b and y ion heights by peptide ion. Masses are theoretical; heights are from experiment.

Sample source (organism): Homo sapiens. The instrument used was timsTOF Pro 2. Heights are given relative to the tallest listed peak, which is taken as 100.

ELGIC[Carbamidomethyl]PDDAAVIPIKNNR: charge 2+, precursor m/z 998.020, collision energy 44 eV
243.134	100	b2
531.300	30	y4
573.270	59	b5
670.323	81	b6
741.437	35	y6
900.377	34	b8

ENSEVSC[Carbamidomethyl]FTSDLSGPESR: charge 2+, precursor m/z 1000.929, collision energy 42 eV
545.268	98	y5
559.236	72	b5
632.300	63	y6
646.268	91	b6
947.443	93	y9
1048.491	100	y10

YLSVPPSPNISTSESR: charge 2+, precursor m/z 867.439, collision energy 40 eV
262.151	100	y2
277.155	59	b2
364.187	50	b3
463.255	79	b4
579.273	54	y5
744.393	41	b7
893.432	8	y8
990.485	16	y9
1068.572	19	b10
1174.570	43	y11
1271.623	30	y12

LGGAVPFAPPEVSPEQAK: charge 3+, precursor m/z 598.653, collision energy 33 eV
299.171	59	b4
398.240	48	b5
541.280	100	y10^2
572.304	49	y5
642.361	54	b7
659.336	60	y6
713.398	64	b8
758.404	100	y7
887.447	15	y8
984.500	46	y9
1036.546	54	b11

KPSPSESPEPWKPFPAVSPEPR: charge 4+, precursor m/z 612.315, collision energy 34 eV
272.172	51	y2
426.732	75	y8^2
470.225	48	b9^2
497.272	43	b5
498.267	100	y4
585.299	81	y5
612.840	46	y11^2
626.314	76	b6
684.367	50	y6
713.346	66	b7
755.405	40	y7
797.899	53	b14^2
846.425	20	b15^2
852.457	27	y8
867.454	37	y15^2
881.944	37	b16^2
931.478	36	b17^2
939.442	28	b9
974.994	48	b18^2
1096.579	10	y10
1222.574	46	b11

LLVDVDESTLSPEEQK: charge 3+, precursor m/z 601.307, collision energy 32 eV
227.175	27	b2
315.658	22	y5^2
326.244	14	b3
359.174	14	y6^2
404.214	16	y3
441.271	16	b4
533.257	15	y4
540.339	18	b5
630.309	100	y5
631.791	18	y11^2
655.366	19	b6
717.341	91	y6
784.409	15	b7
830.425	22	y7
871.441	16	b8
931.473	18	y8
972.488	13	b9
1018.505	11	y9
1085.573	14	b10
1147.548	7	y10
1172.604	15	b11
1262.575	13	y11

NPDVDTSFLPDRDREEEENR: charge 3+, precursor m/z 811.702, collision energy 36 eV
289.162	71	y2
327.130	56	b3
481.220	73	y7^2
541.225	67	b5
547.247	47	y4
616.784	100	y9^2
642.273	37	b6
814.887	17	b14^2
946.940	5	y15^2
1004.454	54	y16^2
1053.988	96	y17^2
1072.972	39	b18^2

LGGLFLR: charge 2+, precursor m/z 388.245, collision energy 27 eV
288.203	95	y2
341.218	64	b4
435.271	85	y3
548.355	94	y4
662.398	100	y6

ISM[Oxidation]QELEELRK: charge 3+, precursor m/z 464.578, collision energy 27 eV
348.159	45	b3
416.298	88	y3
476.217	55	b4
522.788	80	y8^2
545.341	100	y4
605.260	52	b5
639.822	99	y10^2
674.383	65	y5
787.467	89	y6
916.510	44	y7
1044.568	26	y8

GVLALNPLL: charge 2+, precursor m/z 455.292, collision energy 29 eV
270.181	73	b3
341.218	7	b4
342.239	69	y3
454.302	44	b5
568.345	100	b6
569.366	33	y5
665.398	74	b7